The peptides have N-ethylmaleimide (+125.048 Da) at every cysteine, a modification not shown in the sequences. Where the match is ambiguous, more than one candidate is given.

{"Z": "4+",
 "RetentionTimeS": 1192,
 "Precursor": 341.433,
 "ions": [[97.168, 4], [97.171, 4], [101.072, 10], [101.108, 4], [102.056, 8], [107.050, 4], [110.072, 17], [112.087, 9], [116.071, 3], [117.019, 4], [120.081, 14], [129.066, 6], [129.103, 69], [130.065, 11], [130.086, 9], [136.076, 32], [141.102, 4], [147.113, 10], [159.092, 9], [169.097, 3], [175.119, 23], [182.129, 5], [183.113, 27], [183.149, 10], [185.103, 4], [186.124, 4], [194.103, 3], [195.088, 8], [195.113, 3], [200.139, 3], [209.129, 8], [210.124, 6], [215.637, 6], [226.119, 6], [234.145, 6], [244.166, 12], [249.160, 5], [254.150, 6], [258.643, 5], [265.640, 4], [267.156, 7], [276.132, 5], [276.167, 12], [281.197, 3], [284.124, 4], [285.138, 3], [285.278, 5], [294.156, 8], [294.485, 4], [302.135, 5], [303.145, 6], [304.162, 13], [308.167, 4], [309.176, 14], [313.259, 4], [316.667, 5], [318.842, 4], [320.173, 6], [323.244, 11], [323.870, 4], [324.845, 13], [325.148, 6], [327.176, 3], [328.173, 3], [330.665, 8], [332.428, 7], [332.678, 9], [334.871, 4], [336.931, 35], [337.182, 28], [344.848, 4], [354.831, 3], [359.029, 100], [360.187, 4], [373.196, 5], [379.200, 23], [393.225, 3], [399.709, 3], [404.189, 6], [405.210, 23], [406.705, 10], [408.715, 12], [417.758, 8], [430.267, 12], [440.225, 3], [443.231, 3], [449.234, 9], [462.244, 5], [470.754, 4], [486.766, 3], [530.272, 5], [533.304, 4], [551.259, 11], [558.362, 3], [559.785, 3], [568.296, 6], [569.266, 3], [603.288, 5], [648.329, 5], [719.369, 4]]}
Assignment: QVYRPADKTER (99%)
Mods: none
Elemental formula: C58H95N19O19
Cleavages seen: 9 of 10
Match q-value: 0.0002
Source protein: SAXO downstream of blistered (Sdb, A1Z9M5)
Species: Drosophila melanogaster
Order taken from the database: Q1-V2
Annotated peaks:
- 336.93: parent-H2O++++
- 136.08: imm. Y
- 337.18: parent-H2O++++ 13C
- 175.12: y1
- 405.21: y3
- 379.20: y9+++
- 304.16: y2
- 324.85: y8+++
- 408.72: y7++
- 406.71: b7-H2O++
- 101.07: a1
- 112.09: imm. R-NH3
- 102.06: imm. E
- 267.16: y4++
- 320.17: b8+++
- 210.12: b2-H2O
- 568.30: y9++
- 648.33: y5
- 258.64: y4-NH3++
- 530.27: b4-NH3
- 470.75: b8-H2O++
- 265.64: b4-NH3++
- 533.30: y4
- 719.37: y6
- 284.12: PAD internal
- 360.19: y6++
- 101.11: imm. K
- 440.23: RPAD internal
- 194.10: y3-H2O++
- 559.79: y9-NH3++
- 486.77: y8++
- 200.14: a2
- 399.71: y7-H2O++

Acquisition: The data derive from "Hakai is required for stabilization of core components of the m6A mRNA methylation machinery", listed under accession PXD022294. Biological source: Drosophila melanogaster. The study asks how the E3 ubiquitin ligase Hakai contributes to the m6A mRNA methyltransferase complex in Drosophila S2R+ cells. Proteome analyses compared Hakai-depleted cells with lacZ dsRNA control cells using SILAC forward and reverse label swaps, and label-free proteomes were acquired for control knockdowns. Conditions of this sample: strain: S2R+; material: cells; genotype: control knockdown (lacZ dsRNA). The sample was digested using trypsin. Fragmentation: HCD; instrument: Q Exactive Plus.